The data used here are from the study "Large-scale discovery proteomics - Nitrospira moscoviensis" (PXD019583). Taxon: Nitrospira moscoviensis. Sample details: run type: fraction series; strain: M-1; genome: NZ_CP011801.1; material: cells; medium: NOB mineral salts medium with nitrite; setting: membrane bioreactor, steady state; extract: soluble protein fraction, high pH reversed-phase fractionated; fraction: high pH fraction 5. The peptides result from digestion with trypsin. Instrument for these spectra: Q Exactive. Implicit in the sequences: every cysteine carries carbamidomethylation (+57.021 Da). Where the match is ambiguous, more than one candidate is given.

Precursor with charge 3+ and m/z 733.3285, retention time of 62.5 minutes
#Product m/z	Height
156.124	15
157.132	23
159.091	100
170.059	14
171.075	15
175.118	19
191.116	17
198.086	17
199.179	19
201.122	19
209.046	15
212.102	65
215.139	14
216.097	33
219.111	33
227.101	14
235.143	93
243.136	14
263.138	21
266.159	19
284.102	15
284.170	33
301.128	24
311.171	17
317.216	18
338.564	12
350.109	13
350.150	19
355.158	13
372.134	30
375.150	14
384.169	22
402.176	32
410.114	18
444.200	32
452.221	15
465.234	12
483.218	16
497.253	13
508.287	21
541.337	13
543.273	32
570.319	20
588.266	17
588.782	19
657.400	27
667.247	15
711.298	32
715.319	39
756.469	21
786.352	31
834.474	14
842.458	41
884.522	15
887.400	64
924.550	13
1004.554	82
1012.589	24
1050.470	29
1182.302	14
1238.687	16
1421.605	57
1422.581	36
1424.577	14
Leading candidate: VYWNTIPNCYTAGDVCHK
Estimated probability: 0.99
Calculated monoisotopic mass: 2196.9721 Da | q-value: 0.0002 | Measured neutral mass: 2196.964 Da | Order not shown by the fragments: V1-Y2, W3-I6, P7-C9, G13-D14, H17-K18
Peak labels: y2 284.170, y3 444.200, y4 543.273, y6 715.319, y7 786.352, y8 887.400, y9 1050.470, y12 1421.605, y12^2 711.298, b2 263.138, y2-H2O 266.159, a2 235.143, int PNC 372.134, int WNT 402.176, W immonium 159.091